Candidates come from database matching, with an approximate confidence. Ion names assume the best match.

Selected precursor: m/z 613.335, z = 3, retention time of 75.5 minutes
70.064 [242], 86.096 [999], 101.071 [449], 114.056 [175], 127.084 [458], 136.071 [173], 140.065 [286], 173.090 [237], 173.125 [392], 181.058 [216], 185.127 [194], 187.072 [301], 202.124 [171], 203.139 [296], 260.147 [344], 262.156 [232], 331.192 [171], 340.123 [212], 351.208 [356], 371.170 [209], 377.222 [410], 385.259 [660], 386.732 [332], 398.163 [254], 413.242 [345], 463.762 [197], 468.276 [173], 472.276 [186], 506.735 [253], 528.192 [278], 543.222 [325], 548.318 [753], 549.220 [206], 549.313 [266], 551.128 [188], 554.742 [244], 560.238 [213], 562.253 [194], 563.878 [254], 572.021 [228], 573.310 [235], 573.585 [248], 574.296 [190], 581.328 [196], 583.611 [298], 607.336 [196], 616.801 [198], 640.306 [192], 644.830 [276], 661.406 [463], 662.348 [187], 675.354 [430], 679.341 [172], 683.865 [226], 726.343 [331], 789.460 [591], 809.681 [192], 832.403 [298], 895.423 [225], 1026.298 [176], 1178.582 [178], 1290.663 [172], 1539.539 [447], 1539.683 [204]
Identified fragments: y3 +PLR at 385.259, y4 +Y at 548.318, y5 +I at 661.406, y6 +Q at 789.460, y11++ at 683.865, b5 at 472.276, b12 at 1290.663, y11-NH3++ at 675.354, precursor-H2O+++ at 607.336, imm. P at 70.064, imm. L/I at 86.096, imm. Q at 101.071
What it could be:
- LSSAIYGDAK(+43.01)QIYPLR (40%)
- another sequence or form (60%)
Observed mass: 1836.983 Da

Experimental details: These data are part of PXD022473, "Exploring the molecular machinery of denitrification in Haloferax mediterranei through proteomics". The sample was sourced from Haloferax mediterranei ATCC 33500. Sample conditions: strain: R-4 (ATCC 33500); material: membrane fraction (detergent micelles); genotype: wild type; treatment: anaerobic with 50 mM nitrate (denitrifying); time: 6 days anaerobic incubation; medium: 20% salt water with 0.5% yeast extract; extract: Triton X-100 solubilised membrane proteins; method: reversed-phase peptide LC, positive ESI QTOF, Auto MS/MS. Protein digestion was performed with trypsin. These are CID spectra.